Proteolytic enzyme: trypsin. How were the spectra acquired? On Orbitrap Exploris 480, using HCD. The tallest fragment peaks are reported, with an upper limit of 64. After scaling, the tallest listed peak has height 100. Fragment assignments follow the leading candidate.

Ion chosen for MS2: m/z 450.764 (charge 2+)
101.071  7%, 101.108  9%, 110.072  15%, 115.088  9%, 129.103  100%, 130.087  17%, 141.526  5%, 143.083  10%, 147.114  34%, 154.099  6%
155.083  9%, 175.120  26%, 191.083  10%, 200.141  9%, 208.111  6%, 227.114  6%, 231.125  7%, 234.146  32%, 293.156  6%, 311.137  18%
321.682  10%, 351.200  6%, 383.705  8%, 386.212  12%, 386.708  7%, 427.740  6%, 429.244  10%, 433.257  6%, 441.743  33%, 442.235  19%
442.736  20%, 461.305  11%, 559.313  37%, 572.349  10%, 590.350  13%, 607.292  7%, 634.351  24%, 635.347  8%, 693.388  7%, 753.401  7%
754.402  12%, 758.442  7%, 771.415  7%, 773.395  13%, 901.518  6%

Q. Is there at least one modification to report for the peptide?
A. No.

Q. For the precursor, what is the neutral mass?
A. Applying (m/z − 1.00728) × 2 yields 899.513 Da.

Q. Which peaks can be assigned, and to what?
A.
147.114 → y1
234.146 → y2
559.313 → y5
758.442 → y7
143.083 → b2
754.402 → b8
129.103 → y1-H2O
130.087 → y1-NH3
115.088 → a2
101.108 → imm K

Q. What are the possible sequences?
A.
- AAAKPVESK 95%